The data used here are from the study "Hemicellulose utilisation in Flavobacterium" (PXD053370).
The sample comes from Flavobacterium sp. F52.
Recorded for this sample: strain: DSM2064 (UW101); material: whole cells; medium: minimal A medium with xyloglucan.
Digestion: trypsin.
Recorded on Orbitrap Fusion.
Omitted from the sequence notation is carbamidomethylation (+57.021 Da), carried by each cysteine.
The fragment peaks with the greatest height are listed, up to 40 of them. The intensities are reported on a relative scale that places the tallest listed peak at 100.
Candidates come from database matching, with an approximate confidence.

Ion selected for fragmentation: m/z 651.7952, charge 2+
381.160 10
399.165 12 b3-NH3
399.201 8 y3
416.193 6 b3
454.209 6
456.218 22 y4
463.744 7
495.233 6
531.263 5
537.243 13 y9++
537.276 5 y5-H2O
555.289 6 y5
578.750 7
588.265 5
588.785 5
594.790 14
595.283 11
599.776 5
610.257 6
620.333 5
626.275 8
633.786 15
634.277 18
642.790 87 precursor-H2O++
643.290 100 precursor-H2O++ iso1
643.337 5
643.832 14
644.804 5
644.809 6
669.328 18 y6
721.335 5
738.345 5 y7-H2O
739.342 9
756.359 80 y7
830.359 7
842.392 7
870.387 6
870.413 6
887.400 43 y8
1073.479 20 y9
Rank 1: QTWMSNVGHDK
Chance of being right: 0.99
Close rivals: none close
Mods: none; Formula: C55H83N17O18S; Calculated mass: 1301.5823 Da; Error: -4.9 ppm; Explained intensity: 68%; Measured neutral mass: 1301.576 Da; Stretches of unproven order: Q1-T2, H9-K11